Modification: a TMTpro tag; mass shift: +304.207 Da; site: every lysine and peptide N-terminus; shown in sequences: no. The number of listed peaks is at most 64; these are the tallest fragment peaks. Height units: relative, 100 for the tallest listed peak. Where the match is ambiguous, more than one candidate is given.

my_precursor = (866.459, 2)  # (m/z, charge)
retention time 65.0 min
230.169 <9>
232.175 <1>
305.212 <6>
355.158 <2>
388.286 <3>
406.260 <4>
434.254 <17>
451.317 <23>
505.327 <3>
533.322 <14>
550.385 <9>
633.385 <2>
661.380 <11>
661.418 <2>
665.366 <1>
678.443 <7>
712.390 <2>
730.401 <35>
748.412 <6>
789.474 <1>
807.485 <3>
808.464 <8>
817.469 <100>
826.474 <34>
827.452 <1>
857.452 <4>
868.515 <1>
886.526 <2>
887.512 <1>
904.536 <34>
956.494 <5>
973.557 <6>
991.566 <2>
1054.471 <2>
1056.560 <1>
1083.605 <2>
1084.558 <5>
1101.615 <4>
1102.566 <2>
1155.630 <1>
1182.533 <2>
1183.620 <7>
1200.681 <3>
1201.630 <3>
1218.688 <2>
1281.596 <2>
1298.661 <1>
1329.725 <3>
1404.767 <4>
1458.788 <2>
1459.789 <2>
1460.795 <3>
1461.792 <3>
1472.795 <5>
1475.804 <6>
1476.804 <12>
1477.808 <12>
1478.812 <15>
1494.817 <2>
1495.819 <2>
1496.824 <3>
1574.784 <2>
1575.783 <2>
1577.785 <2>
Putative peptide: EVQS(ph)PEQVK
Confidence in the match: very strong
Close rivals: none found
Modifications: phosphorylation on S4 | Elemental formula: C60[13C]14H125N14[15N]4O26P | Cleavages seen: 8 of 8 | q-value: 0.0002 | Observed mass: 1730.903 Da | Order taken from the database: none
Labelled peaks:
* 817.469 = prec-H3PO4^2+
* 730.401 = b4-H3PO4
* 904.536 = y5
* 451.317 = y1
* 434.254 = b1
* 533.322 = b2
* 661.380 = b3
* 550.385 = y2
* 678.443 = y3
* 1183.620 = b8-H3PO4
* 973.557 = y6-H3PO4
* 305.212 = cleaved tag
* 1084.558 = b7-H3PO4
* 956.494 = b6-H3PO4
* 1101.615 = y7-H3PO4
* 857.452 = prec-H2O^2+
* 406.260 = a1
* 1200.681 = y8-H3PO4
* 807.485 = y4
* 505.327 = a2
* 886.526 = y5-H2O
* 1182.533 = b7
* 1054.471 = b6
* 1281.596 = b8
* 633.385 = a3
* 661.418 = y3-NH3
* 355.158 = internal-PEQ
* 1298.661 = y8
* 789.474 = y4-H2O
* 887.512 = y5-NH3
* 827.452 = b5-H3PO4

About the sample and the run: Sample conditions: fraction: 5. Enzyme used for proteolysis: trypsin. Fragmentation method: HCD.